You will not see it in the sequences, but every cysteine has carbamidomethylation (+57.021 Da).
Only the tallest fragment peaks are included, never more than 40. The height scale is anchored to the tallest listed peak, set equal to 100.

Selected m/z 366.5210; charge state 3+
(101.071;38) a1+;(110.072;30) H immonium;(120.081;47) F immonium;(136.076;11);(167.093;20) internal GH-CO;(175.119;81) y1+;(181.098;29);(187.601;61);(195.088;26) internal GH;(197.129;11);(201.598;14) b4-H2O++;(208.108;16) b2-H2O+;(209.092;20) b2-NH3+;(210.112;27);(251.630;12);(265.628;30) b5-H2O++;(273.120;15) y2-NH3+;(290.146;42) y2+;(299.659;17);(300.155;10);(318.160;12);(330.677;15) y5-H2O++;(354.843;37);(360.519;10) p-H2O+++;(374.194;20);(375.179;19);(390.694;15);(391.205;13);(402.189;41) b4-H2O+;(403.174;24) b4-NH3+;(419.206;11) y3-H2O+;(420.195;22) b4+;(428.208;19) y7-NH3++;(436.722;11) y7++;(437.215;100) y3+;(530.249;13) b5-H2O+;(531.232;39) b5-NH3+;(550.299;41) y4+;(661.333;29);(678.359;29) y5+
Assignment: QPGHQLFDR (99%)
Modified residues: none
Molecular formula: C48H72N16O14
Monoisotopic mass: 1096.5414 Da
Precursor mass error: -0.2 ppm
Backbone bonds with an ion: 6 of 8
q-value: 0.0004
Protein: DNA topoisomerase 1 (TOP1, P04786)
Precursor neutral mass: 1096.541 Da
Order not fixed by the main ion series: Q1-P2, G3-H4

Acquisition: The biological source of the sample is Saccharomyces cerevisiae. The sample: strain: W303 background; material: cell extract immunoprecipitate; time: mid S-phase; extract: IgG immunoprecipitation, gel lane cut into 40 slices. The enzyme used for digestion was trypsin. Spectra from Orbitrap Exploris 480.